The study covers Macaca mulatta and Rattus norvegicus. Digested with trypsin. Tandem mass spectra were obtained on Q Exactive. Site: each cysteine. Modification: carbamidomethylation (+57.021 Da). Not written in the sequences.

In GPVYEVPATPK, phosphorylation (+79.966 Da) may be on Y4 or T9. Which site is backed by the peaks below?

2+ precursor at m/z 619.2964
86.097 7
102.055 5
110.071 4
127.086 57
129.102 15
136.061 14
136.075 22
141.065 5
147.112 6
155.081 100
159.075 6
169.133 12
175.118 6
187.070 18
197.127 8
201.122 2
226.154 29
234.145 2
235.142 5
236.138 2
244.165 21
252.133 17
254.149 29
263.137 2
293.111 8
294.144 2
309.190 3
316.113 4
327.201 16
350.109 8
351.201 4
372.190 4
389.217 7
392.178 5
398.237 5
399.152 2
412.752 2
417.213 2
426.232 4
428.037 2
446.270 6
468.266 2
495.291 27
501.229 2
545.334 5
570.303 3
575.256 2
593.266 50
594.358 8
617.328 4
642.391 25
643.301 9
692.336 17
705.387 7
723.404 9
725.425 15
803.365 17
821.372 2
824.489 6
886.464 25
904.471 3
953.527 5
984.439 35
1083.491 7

GPVYEVPAT(+79.97)PK, modified at T9. When tested against b4 at 417.213, y5 at 593.266 and y6 at 692.336, the placement at T9 holds and the placement at Y4 does not.

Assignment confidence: very strong
Explained peaks:
147.112  y1 +K
244.165  y2 +P
593.266  y5 +PAT(+79.97)
692.336  y6 +V
821.372  y7 +E
984.439  y8 +Y
155.081  b2 +GP
254.149  b3 +V
417.213  b4 +Y
129.102  y1-18
327.201  y3-98
398.237  y4-98
495.291  y5-98
575.256  y5-18
594.358  y6-98
723.404  y7-98
803.365  y7-18
886.464  y8-98
236.138  b3-18
127.086  a2
226.154  a3
389.217  a4
570.303  precursor-98(2+)
169.133  internal-PV-28
197.127  internal-PV
235.142  internal-VY-28
263.137  internal-VY
293.111  internal-YE
350.109  internal-PAT(+79.97)
392.178  internal-VYE
102.055  Imm-E
136.075  Imm-Y